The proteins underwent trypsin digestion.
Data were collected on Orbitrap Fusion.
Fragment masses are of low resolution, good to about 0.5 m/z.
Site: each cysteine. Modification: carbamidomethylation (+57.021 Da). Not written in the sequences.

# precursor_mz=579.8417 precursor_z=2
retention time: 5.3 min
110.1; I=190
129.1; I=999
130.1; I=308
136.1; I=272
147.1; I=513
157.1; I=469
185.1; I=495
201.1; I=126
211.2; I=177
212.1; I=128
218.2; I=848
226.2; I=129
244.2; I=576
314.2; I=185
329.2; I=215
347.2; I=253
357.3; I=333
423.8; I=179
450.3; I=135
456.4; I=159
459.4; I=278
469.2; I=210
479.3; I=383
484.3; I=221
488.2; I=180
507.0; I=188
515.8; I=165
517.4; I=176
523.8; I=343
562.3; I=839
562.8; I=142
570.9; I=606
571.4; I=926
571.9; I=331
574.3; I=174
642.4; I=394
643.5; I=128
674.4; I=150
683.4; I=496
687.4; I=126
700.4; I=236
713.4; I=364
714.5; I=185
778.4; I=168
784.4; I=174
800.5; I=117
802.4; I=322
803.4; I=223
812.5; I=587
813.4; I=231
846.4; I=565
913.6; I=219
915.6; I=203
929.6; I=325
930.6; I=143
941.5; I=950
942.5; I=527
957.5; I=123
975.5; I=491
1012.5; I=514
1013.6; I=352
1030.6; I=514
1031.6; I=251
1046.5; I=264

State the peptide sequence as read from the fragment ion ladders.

For the precursor at m/z 579.8417 in charge state 2+, the neutral mass is 1157.669 Da.

y ladder, read from the C-terminal end, beginning with water plus a proton (19.018):
y1 147.1: +128.1 = K/Q
y2 244.2: +97.1 = P
y4 459.4: +215.2 = perhaps K/Q + S, or N + T (order unknown)
y5 574.3: +114.9 = D
y6 687.4: +113.1 = L/I
y7 800.5: +113.1 = L/I
y8 929.6: +129.1 = E
y9 1030.6: +101.0 = T
MH+ minus the last y ion: 128.1 = K/Q

b series, N-terminal end first, starting from the mass of a proton (1.007):
b 700.4: +699.4 = a gap, not read here
b 915.6: +215.2 = perhaps K/Q + S, or N + T (order unknown)
b 1012.5: +96.9 = P
Spacing between the final b ion and MH+ minus water: 128.2 = K/Q

Result: (K/Q)TELLD[215.2 Da]P(K/Q), incomplete where a mass is shown. I and L are not distinguished.

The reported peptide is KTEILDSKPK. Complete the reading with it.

- SK: calculated 215.127, observed 215.2
The peptide's calculated mass is 1157.666 Da.

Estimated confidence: 99%
Peak assignments:
129.1  y1-H2O
147.1  y1
226.2  y2-H2O
244.2  y2
459.4  y4
507.0  b9++ or y9-H2O++
515.8  y9++
570.9  precursor-H2O++
574.3  y5
687.4  y6
700.4  b6
800.5  y7
915.6  b8
929.6  y8
930.6  y8 isotope
1012.5  b9
1013.6  b9 isotope
1030.6  y9
1031.6  y9 isotope